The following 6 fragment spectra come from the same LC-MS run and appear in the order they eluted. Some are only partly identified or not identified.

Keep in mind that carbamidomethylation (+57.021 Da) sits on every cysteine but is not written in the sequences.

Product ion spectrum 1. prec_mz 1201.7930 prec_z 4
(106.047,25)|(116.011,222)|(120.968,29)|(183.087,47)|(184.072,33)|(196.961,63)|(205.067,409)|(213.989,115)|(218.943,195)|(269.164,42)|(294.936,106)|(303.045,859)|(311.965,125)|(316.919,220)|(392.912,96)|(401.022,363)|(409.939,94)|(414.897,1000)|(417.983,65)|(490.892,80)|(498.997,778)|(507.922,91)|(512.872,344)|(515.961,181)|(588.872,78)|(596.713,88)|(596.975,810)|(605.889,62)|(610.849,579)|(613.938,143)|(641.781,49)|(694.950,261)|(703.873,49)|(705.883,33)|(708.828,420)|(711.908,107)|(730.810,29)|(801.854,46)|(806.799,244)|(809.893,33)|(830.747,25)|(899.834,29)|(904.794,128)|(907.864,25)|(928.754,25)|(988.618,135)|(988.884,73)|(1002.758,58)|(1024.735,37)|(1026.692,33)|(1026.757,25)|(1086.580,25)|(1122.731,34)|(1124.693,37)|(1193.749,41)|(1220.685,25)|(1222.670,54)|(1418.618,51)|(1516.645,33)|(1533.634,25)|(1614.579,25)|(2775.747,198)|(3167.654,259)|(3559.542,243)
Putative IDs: no confident match
Precursor neutral mass: 4803.143 Da

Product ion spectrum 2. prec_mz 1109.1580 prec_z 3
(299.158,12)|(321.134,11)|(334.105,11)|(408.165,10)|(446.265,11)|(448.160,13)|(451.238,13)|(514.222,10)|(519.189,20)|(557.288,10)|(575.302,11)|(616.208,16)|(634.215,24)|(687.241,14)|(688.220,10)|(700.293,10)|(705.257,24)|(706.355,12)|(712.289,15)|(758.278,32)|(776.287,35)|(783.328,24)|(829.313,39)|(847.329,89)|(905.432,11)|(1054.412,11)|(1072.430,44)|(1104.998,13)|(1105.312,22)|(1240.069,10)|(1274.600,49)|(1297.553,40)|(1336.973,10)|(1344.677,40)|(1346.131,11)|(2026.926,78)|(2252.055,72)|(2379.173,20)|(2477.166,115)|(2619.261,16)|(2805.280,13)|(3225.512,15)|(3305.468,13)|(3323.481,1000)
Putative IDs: not identified
Precursor neutral mass: 3324.452 Da

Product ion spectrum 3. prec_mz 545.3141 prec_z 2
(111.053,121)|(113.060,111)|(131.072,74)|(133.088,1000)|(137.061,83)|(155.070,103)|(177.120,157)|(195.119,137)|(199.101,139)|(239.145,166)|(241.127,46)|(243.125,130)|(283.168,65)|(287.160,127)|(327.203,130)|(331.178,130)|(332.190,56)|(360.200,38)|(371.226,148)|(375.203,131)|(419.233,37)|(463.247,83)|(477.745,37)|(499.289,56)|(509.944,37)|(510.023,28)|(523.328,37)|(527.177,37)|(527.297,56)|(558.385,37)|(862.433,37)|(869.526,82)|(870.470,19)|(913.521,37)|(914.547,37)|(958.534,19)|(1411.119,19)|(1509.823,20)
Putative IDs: no reliable match
Precursor neutral mass: 1088.614 Da

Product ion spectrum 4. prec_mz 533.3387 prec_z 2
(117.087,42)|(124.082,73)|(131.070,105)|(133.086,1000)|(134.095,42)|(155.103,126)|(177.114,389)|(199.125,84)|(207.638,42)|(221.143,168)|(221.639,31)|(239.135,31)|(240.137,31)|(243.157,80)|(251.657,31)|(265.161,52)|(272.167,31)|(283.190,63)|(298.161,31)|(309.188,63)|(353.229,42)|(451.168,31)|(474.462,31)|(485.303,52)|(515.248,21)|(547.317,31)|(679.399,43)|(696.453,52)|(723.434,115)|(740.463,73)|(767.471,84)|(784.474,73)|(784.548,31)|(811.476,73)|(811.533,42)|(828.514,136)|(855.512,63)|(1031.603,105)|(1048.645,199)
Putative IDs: no peptide assigned
Precursor neutral mass: 1064.663 Da

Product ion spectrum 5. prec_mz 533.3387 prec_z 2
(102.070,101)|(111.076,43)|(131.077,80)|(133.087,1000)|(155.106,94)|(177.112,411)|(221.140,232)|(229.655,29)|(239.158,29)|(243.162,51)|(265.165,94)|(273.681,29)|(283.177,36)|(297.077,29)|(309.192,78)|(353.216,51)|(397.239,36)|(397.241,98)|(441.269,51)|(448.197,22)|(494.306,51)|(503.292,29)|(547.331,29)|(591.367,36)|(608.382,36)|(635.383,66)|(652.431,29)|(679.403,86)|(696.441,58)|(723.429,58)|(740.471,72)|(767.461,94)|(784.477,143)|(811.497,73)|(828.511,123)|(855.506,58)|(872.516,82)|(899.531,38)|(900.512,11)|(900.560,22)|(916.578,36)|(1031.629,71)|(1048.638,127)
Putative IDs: not identified
Precursor neutral mass: 1064.663 Da

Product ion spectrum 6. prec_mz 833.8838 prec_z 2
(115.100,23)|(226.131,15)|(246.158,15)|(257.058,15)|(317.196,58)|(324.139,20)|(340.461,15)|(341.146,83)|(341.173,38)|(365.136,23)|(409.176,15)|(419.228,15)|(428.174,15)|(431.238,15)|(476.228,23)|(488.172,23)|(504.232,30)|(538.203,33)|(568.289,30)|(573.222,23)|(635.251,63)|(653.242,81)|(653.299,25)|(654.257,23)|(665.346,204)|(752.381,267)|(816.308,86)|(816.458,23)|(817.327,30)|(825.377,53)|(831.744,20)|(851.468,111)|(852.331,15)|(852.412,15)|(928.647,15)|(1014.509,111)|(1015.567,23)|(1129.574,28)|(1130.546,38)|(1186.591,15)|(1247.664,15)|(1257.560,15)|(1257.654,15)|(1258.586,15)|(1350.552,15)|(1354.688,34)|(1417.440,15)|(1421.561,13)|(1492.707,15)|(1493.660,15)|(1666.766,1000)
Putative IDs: {"DTGGGQGGERGPHGSAAR": "35%", "another sequence or form": "65%"}
Precursor neutral mass: 1665.753 Da
Fragment assignments:
  246.158 y2
  317.196 y3
  752.381 y8
  573.222 b7
  1350.552 b15
  825.377 precursor-NH3^2
  1666.766 precursor

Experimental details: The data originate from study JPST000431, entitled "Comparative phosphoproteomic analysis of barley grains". Experimental condition: organism: Hordeum vulgare; material: seed embryo; extract: phosphopeptide enrichment (HAMMOC). Cleaved with trypsin. MS instrument: TripleTOF 5600.